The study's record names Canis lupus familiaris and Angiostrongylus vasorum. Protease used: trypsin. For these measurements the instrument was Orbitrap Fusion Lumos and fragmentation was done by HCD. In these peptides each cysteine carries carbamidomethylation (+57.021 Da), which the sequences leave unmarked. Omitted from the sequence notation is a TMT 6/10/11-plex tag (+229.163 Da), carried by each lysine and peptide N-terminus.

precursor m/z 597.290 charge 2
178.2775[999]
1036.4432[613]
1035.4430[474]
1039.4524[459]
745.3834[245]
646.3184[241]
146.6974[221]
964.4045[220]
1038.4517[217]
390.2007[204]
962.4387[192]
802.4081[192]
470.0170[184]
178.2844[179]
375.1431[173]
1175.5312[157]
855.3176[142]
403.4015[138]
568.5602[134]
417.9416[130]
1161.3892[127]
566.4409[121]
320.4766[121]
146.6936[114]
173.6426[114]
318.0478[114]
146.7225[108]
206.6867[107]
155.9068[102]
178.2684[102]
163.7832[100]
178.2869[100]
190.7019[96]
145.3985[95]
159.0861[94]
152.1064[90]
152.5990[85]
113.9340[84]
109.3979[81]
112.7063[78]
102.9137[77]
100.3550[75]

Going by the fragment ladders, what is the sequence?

A neutral mass of 1192.565 Da follows from the precursor at m/z 597.290 with charge 2+.

b ladder (N-terminus first), start = proton (1.007):
b1 390.2007: +389.1934 = C(+57.02) with the terminal +229.16
b3 646.3184: +256.1177 = a gap consistent with Q + Q
b4 745.3834: +99.0650 = V
b5 802.4081: +57.0247 = G
b6 962.4387: +160.0306 = C(+57.02)
Going from the last b ion to the whole peptide (MH+ minus water): 213.12 = tentatively G + R, or N + V, order unknown

Partial sequence: C(256.1177 Da)VGC(213.12 Da).

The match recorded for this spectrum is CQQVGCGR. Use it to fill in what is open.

The gap of 256.1177 is QQ, calculated 256.117.
The gap of 213.12 is GR, calculated 213.123.
Its calculated mass is 1192.564 Da, and the precursor gives 1192.565.

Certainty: 0.95
Matched peaks: {"y3-NH3": 375.14, "b1": 390.20, "b3": 646.32, "b4": 745.38, "b5": 802.41, "b6": 962.44}